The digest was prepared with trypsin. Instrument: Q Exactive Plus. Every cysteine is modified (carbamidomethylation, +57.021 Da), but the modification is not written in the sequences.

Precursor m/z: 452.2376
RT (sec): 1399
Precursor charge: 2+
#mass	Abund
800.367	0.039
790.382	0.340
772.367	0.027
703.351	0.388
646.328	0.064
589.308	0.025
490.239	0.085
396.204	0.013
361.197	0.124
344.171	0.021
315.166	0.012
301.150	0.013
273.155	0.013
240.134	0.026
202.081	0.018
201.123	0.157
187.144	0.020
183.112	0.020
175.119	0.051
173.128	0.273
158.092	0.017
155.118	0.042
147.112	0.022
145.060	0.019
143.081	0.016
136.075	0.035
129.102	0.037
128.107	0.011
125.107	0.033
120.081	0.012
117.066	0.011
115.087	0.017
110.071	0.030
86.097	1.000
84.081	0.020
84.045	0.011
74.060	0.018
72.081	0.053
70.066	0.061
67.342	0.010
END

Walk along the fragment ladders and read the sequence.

The precursor is at m/z 452.2376, its charge is 2+, and its neutral mass is 902.461 Da.

y fragments, read from the C-terminus, starting with one water and one proton (19.018):
y1 175.119: +156.101 = R
y2 361.197: +186.078 = W
y3 490.239: +129.042 = E
y4 589.308: +99.069 = V
y5 646.328: +57.020 = G
y6 703.351: +57.023 = G
y7 790.382: +87.031 = S
From the final y ion to the whole peptide (MH+): 113.09 = L/I

In the b series, reading runs from the N-terminus and begins at a proton (1.007):
b2 201.123: +200.116 = a mass that would fit L/I + S, or T + V
b? 315.166: +114.043 = a mass that would fit N, or G + G

The spectrum matches LSGGVEWR, whose calculated mass is 902.461 Da. Telling L from I takes more than these masses.

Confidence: 0.99
Peak labels:
m/z 72.08: imm(V)
m/z 84.05: imm(E-H2O)
m/z 86.10: imm(L/I)
m/z 117.07: int. SG-CO
m/z 145.06: int. SG
m/z 158.09: y1-NH3
m/z 173.13: a2
m/z 175.12: y1
m/z 183.11: b2-H2O
m/z 201.12: b2
m/z 202.08: int. SGG
m/z 240.13: b3-H2O
m/z 301.15: int. SGGV
m/z 315.17: b4
m/z 344.17: y2-NH3
m/z 361.20: y2
m/z 490.24: y3
m/z 589.31: y4
m/z 646.33: y5
m/z 703.35: y6
m/z 772.37: y7-H2O
m/z 790.38: y7